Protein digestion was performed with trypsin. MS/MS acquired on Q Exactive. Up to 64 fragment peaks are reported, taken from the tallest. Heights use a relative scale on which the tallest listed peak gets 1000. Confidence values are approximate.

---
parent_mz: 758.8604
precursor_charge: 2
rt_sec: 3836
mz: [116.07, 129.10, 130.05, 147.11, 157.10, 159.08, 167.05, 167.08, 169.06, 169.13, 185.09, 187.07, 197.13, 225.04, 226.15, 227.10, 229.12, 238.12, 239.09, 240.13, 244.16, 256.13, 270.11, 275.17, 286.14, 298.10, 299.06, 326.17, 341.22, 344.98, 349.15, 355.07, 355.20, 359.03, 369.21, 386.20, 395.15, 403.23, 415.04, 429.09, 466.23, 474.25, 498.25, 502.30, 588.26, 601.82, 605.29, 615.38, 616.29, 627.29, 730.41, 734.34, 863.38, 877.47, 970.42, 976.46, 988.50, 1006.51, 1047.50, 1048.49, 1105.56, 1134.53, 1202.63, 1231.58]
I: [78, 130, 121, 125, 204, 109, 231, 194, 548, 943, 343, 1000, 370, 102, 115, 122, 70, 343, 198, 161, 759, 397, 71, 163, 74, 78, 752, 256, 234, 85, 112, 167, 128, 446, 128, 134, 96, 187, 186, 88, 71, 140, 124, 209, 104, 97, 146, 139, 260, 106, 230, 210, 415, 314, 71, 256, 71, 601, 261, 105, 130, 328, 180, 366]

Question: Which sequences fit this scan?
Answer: EGVPSAIEEMTEPK, high

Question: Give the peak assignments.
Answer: 129.10 y1-H2O | 147.11 y1 | 159.08 a2 | 169.06 b2-H2O | 187.07 b2 | 226.15 y2-H2O | 238.12 internal PSA-H2O | 244.16 y2 | 256.13 internal PSA | 286.14 b3 | 355.20 y3-H2O | 369.21 internal PSAI | 474.25 y4 | 498.25 internal PSAIE | 588.26 y5-NH3 | 605.29 y5 | 616.29 y11++ | 627.29 internal PSAIEE | 734.34 y6 | 863.38 y7 | 976.46 y8 | 1047.50 y9 | 1134.53 y10 | 1231.58 y11
Likely interfering peptide: EGEPVEFDIVQGAK [z=2] - 275.17 y3 | 403.23 y4 | 502.30 y5 | 615.38 y6 | 730.41 y7 | 877.47 y8 | 1006.51 y9 | 1202.63 y11